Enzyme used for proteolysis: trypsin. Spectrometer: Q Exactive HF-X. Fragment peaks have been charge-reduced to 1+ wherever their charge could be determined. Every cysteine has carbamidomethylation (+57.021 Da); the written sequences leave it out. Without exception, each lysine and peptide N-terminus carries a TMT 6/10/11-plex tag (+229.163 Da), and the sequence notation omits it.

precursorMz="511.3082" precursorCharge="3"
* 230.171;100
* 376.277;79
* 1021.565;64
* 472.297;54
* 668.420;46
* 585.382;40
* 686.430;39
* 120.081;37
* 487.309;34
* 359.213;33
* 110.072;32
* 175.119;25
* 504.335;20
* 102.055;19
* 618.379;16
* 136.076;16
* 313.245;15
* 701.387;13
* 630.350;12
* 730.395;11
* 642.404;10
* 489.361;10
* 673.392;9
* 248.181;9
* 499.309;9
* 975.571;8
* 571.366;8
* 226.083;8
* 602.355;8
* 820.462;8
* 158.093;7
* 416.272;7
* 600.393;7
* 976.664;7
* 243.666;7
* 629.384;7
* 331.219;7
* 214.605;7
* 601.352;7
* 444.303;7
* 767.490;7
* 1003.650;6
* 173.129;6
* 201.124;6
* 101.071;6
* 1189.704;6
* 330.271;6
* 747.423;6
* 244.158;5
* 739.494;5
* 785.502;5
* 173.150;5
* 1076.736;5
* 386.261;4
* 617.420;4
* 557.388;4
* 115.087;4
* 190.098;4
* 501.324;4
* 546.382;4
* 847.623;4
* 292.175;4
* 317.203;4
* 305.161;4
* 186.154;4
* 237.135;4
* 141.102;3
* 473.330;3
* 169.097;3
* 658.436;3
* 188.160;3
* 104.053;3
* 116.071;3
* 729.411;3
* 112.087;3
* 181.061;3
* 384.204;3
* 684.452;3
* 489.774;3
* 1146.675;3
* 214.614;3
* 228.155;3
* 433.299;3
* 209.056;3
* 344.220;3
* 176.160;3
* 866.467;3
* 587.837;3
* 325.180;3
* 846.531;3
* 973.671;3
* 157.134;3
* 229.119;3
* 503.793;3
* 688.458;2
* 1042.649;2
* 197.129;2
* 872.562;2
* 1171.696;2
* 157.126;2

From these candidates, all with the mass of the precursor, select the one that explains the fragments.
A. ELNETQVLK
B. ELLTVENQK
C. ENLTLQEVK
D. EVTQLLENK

B.

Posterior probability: 99%
Peak annotations: [(101.071, "Imm-Q"), (102.055, "Imm-E"), (230.171, "intact tag"), (244.158, "y2-NH3^2+"), (331.219, "a1"), (359.213, "b1"), (376.277, "y1"), (444.303, "a2"), (472.297, "b2"), (487.309, "y2-NH3"), (504.335, "y2"), (557.388, "a3"), (585.382, "b3"), (601.352, "y3-NH3"), (618.379, "y3"), (658.436, "a4"), (668.420, "b4-H2O"), (686.430, "b4"), (729.411, "y4-H2O"), (730.395, "y4-NH3"), (747.423, "y4"), (767.490, "b5-H2O"), (785.502, "b5")]